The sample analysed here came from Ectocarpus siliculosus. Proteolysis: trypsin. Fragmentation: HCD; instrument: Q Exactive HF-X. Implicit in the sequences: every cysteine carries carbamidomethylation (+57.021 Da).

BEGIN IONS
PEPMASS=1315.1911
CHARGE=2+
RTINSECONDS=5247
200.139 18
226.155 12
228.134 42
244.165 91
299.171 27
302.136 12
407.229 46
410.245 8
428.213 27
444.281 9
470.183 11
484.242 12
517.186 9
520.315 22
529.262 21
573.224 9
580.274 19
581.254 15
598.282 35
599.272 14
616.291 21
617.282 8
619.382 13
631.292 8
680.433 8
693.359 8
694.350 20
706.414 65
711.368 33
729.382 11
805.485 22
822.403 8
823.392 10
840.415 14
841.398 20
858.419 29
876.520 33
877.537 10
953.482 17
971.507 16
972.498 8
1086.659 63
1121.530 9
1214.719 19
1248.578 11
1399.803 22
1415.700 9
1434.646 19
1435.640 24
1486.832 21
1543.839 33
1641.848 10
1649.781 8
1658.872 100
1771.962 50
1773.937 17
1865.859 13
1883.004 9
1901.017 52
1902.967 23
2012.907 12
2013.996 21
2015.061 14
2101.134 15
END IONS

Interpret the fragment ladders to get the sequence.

Precursor record: m/z 1315.1911 | charge 2+ | neutral mass 2628.368 Da.

With water plus a proton (19.018) as the starting point, the y ladder from the C-terminus reads:
y2 244.165: +225.147 = a gap that may be K + P (this step gives no order)
y3 407.229: +163.064 = Y
y4 520.315: +113.086 = L/I
y5 619.382: +99.067 = V
y6 706.414: +87.032 = S
y7 805.485: +99.071 = V
y8 876.520: +71.035 = A
y10 1086.659: +210.139 = a gap that may be L/I + P (this step gives no order)
y11 1214.719: +128.060 = Q
y13 1399.803: +185.084 = a gap that may be A + N, or G + Q (this step gives no order)
y14 1486.832: +87.029 = S
y15 1543.839: +57.007 = G
y16 1658.872: +115.033 = tentatively D
y17 1771.962: +113.090 = L/I
y18 1901.017: +129.055 = E
y20 2101.134: +200.117 = a gap that may be L/I + S, or T + V (this step gives no order)
The last y ion falls 528.24 short of MH+, which corresponds to a stretch that the mass alone does not identify

b ladder from the N-terminus, baseline proton = 1.007:
b2 228.134: +227.127 = a gap that may be A + R, or L/I + N, or Q + V (this step gives no order)
b3 299.171: +71.037 = A
b4 428.213: +129.042 = E
b5 529.262: +101.049 = T
b6 616.291: +87.029 = S
b7 729.382: +113.091 = L/I
b8 858.419: +129.037 = E
b9 971.507: +113.088 = L/I

What the steps support is {227.127}AETSLEL{115.033}GS{185.084}Q{210.139}AVSVLY{225.147}; they leave the rest open. L is written for L/I.

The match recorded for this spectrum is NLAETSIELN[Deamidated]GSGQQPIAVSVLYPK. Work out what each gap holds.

The gap of 227.127 is NL, calculated 227.127.
The gap of 115.033 is N[Deamidated], calculated 115.027.
The gap of 185.084 is GQ, calculated 185.080.
The gap of 210.139 is PI, calculated 210.137.
The gap of 225.147 is PK, calculated 225.148.
Total: 2628.365 Da calculated, 2628.368 Da from the precursor.

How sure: 99%
Labelled peaks: 200.14 is a2+ | 226.16 is y2-H2O+ | 228.13 is b2+ | 244.17 is y2+ | 299.17 is b3+ | 302.14 is internal AET | 407.23 is y3+ | 428.21 is b4+ | 520.32 is y4+ | 529.26 is b5+ | 598.28 is b6-H2O+ | 599.27 is b6-NH3+ | 616.29 is b6+ | 619.38 is y5+ | 706.41 is y6+ | 711.37 is b7-H2O+ | 729.38 is b7+ | 805.49 is y7+ | 840.42 is b8-H2O+ | 841.40 is b8-NH3+ | 858.42 is b8+ | 876.52 is y8+ | 953.48 is b9-H2O+ | 971.51 is b9+ | 1086.66 is y10+ | 1214.72 is y11+ | 1399.80 is y13+ | 1486.83 is y14+ | 1543.84 is y15+ | 1641.85 is y16-NH3+ | 1658.87 is y16+ | 1771.96 is y17+ | 1883.00 is y18-H2O+ | 1901.02 is y18+ | 2101.13 is y20+